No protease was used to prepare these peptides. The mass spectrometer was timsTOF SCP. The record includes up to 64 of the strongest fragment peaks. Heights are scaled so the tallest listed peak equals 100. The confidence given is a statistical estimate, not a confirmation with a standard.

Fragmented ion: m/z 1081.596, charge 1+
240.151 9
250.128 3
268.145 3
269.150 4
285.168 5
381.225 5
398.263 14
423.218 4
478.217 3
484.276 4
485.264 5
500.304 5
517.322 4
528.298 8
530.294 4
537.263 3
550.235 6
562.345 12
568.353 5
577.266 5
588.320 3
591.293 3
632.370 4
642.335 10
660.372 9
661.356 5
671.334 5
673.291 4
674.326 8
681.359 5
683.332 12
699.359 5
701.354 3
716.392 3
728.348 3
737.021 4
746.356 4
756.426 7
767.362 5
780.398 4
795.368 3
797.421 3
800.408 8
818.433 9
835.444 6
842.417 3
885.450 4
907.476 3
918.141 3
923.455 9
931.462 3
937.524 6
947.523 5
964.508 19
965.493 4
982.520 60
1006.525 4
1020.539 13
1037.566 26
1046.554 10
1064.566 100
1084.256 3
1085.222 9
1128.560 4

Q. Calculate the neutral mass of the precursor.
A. 1080.589 Da, calculated as (m/z − 1.00728) × 1.

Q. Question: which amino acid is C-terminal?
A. Valine (V)

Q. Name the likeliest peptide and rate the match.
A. RQIFNGTFV (0.99)

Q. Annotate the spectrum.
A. 285.17 -> b2; 398.26 -> b3; 423.22 -> y4; 528.30 -> b4-NH3; 537.26 -> y5; 642.34 -> b5-NH3; 699.36 -> b6-NH3; 716.39 -> b6; 780.40 -> y7-NH3; 797.42 -> y7; 800.41 -> b7-NH3; 907.48 -> y8-H2O; 964.51 -> b8; 1064.57 -> precursor-NH3

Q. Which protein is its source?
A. Large ribosomal subunit protein uL30 (RPL7, P18124), residues 115 to 123.

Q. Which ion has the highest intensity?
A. At m/z 1064.566 the ion is precursor-NH3, which denotes the whole peptide after loss of ammonia.

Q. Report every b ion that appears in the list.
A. b2, b3, b6 and b8.